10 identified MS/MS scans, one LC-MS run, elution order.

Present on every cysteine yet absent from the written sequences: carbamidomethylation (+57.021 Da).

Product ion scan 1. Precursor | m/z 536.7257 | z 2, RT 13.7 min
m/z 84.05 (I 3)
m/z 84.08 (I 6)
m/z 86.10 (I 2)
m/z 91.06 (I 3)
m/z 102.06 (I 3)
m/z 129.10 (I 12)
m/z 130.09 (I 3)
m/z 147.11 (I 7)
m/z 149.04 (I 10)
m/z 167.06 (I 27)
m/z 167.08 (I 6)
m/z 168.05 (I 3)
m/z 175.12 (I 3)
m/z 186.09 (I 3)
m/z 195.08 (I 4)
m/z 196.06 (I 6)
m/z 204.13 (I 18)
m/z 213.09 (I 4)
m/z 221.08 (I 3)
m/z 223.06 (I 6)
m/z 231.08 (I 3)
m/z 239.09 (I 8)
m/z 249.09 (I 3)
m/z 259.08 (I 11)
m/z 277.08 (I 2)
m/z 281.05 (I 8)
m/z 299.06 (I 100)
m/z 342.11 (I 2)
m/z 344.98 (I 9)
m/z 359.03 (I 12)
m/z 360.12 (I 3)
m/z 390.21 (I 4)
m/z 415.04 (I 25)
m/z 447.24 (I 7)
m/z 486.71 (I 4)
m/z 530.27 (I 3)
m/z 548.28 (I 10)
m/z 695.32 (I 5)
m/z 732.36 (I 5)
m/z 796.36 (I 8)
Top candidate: EM[+15.9949]TM[+15.9949]TGWGK
Certainty: very strong, 99%
Modifications: oxidation on M2 and oxidation on M4
Monoisotopic mass: 1071.4365 Da
Share of listed intensity explained: 31%
Cleavages seen: 7 of 8
Protein: Nephrocystin 3-like N-terminal domain-containing protein (ASPBRDRAFT_162737, A0A1L9U5M6)
Measured neutral mass: 1071.437 Da
Order taken from the database: E1-M2
Identified fragments:
204.13	y2+
129.10	y1-H2O+
259.08	b2-H2O+
548.28	y5+
796.36	y7+
147.11	y1+
447.24	y4+
84.08	imm K-NH3
732.36	y7-CH4SO+
695.32	y6+
390.21	y3+
213.09	b2-CH4SO+
360.12	b3-H2O+
102.06	a1+
130.09	y1-NH3+
249.09	a2+
84.05	imm E-H2O
277.08	b2+

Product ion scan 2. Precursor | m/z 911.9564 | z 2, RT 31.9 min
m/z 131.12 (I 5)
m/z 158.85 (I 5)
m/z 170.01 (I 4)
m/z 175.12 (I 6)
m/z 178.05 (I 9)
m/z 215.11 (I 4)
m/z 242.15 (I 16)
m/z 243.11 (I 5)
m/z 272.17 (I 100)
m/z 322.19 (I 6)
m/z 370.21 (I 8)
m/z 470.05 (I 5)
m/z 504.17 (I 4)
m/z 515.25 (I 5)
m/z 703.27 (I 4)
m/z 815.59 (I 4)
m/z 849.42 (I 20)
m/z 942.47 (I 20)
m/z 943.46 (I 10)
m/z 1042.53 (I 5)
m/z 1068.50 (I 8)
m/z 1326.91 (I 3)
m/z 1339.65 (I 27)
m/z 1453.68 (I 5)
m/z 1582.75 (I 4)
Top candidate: IQQNPNSVGQEIQDPR
Certainty: strong, 90%
Modifications: none
Monoisotopic mass: 1821.8969 Da
Share of listed intensity explained: 67%
Cleavages seen: 7 of 15
Protein: STI1 domain-containing protein (ASPBRDRAFT_420389, A0A1L9U4F9)
Measured neutral mass: 1821.898 Da
Order taken from the database: I1-Q2, P5-V8, G9-I12, Q13-D14
Identified fragments:
272.17	y2+
1339.65	y12+
942.47	y8+
242.15	b2+
370.21	b3+
175.12	y1+
1453.68	y13+
243.11	internal-QN
515.25	y4+
215.11	internal-QN-CO

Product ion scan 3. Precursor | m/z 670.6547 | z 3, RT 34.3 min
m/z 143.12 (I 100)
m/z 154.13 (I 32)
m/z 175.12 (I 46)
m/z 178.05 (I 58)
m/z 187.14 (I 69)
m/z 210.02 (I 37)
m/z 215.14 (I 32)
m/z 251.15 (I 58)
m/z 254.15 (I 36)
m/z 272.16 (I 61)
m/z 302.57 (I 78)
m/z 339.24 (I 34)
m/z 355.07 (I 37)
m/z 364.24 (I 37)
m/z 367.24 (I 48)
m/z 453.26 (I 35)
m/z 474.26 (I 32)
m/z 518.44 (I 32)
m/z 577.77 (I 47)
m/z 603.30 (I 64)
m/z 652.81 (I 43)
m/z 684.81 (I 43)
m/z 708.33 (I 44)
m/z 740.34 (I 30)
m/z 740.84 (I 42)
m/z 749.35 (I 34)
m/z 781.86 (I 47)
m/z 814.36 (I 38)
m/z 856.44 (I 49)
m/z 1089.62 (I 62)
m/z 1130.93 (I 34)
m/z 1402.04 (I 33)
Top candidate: GLTLEQVDKM[+15.9949]M[+15.9949]EETTPR
Certainty: strong, 90%
Modifications: oxidation on M10 and oxidation on M11
Monoisotopic mass: 2008.9445 Da
Share of listed intensity explained: 34%
Cleavages seen: 5 of 16
Protein: Major facilitator superfamily (MFS) profile domain-containing protein (ASPBRDRAFT_56768, A0A1L9UED9)
Measured neutral mass: 2008.942 Da
Order taken from the database: G1-T3, L4-Q6, V7-D8, K9-E13, T14-P16
Identified fragments:
143.12	a2+
272.16	b3+
856.44	b8+
367.24	b4-H2O+
577.77	y9++
175.12	y1+
684.81	y11++
652.81	y11-CH4SO++
254.15	b3-H2O+
474.26	y4+

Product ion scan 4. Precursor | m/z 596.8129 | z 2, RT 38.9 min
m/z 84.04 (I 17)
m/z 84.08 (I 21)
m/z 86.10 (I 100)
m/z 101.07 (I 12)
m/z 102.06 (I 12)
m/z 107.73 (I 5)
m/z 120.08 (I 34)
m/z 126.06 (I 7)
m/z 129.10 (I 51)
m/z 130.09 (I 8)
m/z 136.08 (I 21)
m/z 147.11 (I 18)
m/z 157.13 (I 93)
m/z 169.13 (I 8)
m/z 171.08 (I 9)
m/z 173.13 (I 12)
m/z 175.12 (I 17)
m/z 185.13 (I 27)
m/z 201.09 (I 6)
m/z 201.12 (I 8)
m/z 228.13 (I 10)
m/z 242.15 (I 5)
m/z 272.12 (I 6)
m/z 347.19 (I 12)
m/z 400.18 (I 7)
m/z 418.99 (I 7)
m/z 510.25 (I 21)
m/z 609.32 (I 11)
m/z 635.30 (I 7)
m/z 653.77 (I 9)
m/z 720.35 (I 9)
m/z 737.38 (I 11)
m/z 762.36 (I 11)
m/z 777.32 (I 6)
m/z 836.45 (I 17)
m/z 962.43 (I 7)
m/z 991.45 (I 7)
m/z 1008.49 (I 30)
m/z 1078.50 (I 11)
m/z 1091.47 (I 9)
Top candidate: ALGDVQVYAEK
Certainty: very strong, 99%
Modifications: none
Monoisotopic mass: 1191.6136 Da
Share of listed intensity explained: 75%
Cleavages seen: 8 of 10
Protein: Elongation factor 2 (ASPBRDRAFT_400991, A0A1L9UWY7)
Measured neutral mass: 1191.611 Da
Order taken from the database: A1-L2, A9-E10
Identified fragments:
86.10	imm L/I
157.13	a2+
129.10	y1-H2O+
1008.49	y9+
185.13	b2+
84.08	imm K-NH3
510.25	y4+
136.08	imm Y
147.11	y1+
836.45	y7+
84.04	imm E-H2O
101.07	imm Q
347.19	y3+
102.06	imm E
737.38	y6+
609.32	y5+
228.13	internal-VQ
720.35	y6-NH3+
130.09	y1-NH3+
400.18	internal-GDVQ
201.09	internal-AE
272.12	internal-GDV
242.15	b3+

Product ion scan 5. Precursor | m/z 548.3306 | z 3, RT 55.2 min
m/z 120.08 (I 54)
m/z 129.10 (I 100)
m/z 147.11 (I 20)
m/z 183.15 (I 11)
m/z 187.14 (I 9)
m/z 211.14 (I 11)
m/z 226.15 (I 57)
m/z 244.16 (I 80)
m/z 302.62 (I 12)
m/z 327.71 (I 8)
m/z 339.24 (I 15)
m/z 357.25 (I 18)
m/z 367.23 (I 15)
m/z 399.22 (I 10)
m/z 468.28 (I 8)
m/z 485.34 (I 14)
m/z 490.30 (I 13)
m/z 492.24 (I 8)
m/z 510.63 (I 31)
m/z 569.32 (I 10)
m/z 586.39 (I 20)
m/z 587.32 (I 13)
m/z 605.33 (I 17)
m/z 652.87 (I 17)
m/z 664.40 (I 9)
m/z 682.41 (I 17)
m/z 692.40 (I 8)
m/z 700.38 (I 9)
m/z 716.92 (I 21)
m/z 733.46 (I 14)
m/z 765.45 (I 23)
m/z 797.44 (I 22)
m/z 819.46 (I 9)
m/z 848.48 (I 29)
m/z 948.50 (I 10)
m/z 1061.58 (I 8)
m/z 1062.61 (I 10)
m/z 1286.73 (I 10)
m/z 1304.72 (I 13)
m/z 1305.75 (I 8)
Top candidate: IPKLETLDFTKLPK
Certainty: very strong, 99%
Modifications: none
Monoisotopic mass: 1641.9705 Da
Share of listed intensity explained: 80%
Cleavages seen: 12 of 13
Protein: Alcohol dehydrogenase-like N-terminal domain-containing protein (ASPBRDRAFT_45633, A0A1L9UCB3)
Measured neutral mass: 1641.970 Da
Order taken from the database: L4-E5
Identified fragments:
129.10	y1-H2O+
244.16	y2+
226.15	y2-H2O+
120.08	imm F
510.63	y13+++
848.48	y7+
765.45	y13++
716.92	y12++
147.11	y1+
586.39	y5+
357.25	y3+
682.41	b6+
652.87	y11++
367.23	y6++
339.24	b3+
733.46	y6+
485.34	y4+
490.30	internal-FTKL
183.15	a2+
211.14	b2+
1286.73	b11+
569.32	internal-PKLET
1062.61	y9+
664.40	b6-H2O+
492.24	internal-DFTK
468.28	internal-PKLE

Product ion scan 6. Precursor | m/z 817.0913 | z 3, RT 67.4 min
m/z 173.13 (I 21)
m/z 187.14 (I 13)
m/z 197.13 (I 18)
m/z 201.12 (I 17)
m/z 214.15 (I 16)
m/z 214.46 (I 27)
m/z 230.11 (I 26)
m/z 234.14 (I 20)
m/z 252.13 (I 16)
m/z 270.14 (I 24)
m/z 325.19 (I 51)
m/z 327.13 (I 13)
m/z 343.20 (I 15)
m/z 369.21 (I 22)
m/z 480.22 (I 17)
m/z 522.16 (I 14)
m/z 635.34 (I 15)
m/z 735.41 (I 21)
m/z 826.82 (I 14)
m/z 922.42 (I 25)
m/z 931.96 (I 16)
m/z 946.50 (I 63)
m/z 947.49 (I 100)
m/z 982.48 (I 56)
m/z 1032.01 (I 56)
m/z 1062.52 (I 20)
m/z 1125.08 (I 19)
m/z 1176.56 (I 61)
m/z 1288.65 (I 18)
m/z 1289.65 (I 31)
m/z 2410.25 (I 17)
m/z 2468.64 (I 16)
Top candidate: LSSVVTADVSRDILASQVQDMSK
Certainty: strong, 90%
Modifications: none
Monoisotopic mass: 2448.2530 Da
Share of listed intensity explained: 33%
Cleavages seen: 7 of 22
Protein: Uncharacterized protein (ASPBRDRAFT_52813, A0A1L9UTF4)
Measured neutral mass: 2448.252 Da
Order taken from the database: L1-S2, S3-V4, A7-A15, S16-Q19, D20-M21, S22-K23
Identified fragments:
1032.01	y19++
982.48	y18++
922.42	y8+
270.14	b3-H2O+
369.21	b4-H2O+
173.13	a2+
234.14	y2+
1125.08	y21++
201.12	b2+
480.22	y4+
931.96	y17++

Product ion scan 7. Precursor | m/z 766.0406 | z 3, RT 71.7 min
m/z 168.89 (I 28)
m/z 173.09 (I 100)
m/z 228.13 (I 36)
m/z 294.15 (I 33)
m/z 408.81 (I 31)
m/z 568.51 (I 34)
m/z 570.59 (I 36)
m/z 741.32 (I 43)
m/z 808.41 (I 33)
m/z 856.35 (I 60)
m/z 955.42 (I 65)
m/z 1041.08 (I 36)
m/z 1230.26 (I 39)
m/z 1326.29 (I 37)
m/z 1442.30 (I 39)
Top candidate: TAVQSNLHFMLVVDGFDQM[+15.9949]K
Certainty: strong, 90%
Modifications: oxidation on M19
Monoisotopic mass: 2295.1028 Da
Share of listed intensity explained: 52%
Cleavages seen: 5 of 19
Protein: Nephrocystin 3-like N-terminal domain-containing protein (ASPBRDRAFT_162737, A0A1L9U5M6)
Measured neutral mass: 2295.100 Da
Order taken from the database: T1-A2, V3-V12, G15-Q18, M19-K20
Identified fragments:
173.09	b2+
955.42	y8+
856.35	y7+
741.32	y6+
228.13	internal-VQ
294.15	y2+

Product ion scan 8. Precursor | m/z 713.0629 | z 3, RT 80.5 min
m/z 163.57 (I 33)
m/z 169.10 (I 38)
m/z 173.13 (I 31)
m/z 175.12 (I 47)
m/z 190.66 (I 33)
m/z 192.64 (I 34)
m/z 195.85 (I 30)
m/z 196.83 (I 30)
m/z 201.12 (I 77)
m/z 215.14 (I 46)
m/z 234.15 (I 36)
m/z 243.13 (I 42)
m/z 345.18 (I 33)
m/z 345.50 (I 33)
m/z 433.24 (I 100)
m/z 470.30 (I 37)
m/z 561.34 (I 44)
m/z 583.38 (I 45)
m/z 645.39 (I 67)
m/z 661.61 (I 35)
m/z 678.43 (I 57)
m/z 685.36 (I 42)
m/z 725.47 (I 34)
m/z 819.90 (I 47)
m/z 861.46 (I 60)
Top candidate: APPITVVPSLETASEVIAQSK
Certainty: strong, 90%
Modifications: none
Monoisotopic mass: 2136.1678 Da
Share of listed intensity explained: 31%
Cleavages seen: 5 of 20
Protein: anthranilate synthase (ASPBRDRAFT_40854, A0A1L9UNJ7)
Measured neutral mass: 2136.167 Da
Order taken from the database: A1-P2, P3-A13, S14-E15, V16-I17, A18-Q19, S20-K21
Identified fragments:
433.24	y4+
645.39	y6+
861.46	y8+
561.34	b6-H2O+
169.10	b2+
234.15	y2+

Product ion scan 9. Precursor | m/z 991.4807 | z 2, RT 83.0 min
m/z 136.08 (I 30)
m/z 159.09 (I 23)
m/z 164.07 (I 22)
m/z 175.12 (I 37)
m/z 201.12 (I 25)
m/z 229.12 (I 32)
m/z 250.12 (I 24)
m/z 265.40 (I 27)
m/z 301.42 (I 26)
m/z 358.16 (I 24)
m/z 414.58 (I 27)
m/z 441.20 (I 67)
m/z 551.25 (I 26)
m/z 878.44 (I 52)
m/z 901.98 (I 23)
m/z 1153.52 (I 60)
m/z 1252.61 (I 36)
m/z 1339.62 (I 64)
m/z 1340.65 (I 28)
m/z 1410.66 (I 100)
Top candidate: DLETIASVDLQEGYAAMR
Certainty: strong, 90%
Modifications: none
Monoisotopic mass: 1980.9463 Da
Share of listed intensity explained: 63%
Cleavages seen: 7 of 17
Protein: Coatomer subunit alpha (ASPBRDRAFT_196184, A0A1L9UK38)
Measured neutral mass: 1980.947 Da
Order taken from the database: D1-L2, T4-I5, D9-M17
Identified fragments:
1410.66	y13+
441.20	b4-H2O+
1339.62	y12+
1153.52	y10+
175.12	y1+
1252.61	y11+
229.12	b2+
136.08	imm Y
201.12	a2+
358.16	b3+

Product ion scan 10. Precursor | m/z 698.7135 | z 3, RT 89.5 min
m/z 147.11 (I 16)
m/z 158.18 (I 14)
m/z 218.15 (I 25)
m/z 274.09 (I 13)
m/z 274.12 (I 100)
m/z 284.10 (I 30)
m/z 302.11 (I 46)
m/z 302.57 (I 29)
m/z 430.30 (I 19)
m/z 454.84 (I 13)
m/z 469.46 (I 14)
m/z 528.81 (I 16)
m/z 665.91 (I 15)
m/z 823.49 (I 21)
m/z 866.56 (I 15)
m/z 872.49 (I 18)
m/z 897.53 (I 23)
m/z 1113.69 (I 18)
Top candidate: DWFSFAVQKLDEVVVIAK
Certainty: strong, 90%
Modifications: none
Monoisotopic mass: 2093.1197 Da
Share of listed intensity explained: 62%
Cleavages seen: 6 of 17
Protein: 5-methyltetrahydropteroyltriglutamate--homocysteine S-methyltransferase (ASPBRDRAFT_31046, A0A1L9UI03)
Measured neutral mass: 2093.119 Da
Order taken from the database: D1-W2, S4-Q8, K9-V14, V15-I16
Identified fragments:
274.12	a2+
302.11	b2+
284.10	b2-H2O+
218.15	y2+
823.49	y15++
430.30	y4+
1113.69	y10+
147.11	y1+

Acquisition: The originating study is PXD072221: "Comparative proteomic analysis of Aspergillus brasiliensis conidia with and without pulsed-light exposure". Organism(s): Aspergillus brasiliensis CBS 101740. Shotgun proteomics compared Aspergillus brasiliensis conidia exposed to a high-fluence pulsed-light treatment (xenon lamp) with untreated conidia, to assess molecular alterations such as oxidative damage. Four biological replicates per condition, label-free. Sample details: strain: CBS 101740; material: conidia; treatment: untreated control; dose: 0 J/cm2. Protein digestion was performed with trypsin. Instrument: Q Exactive HF.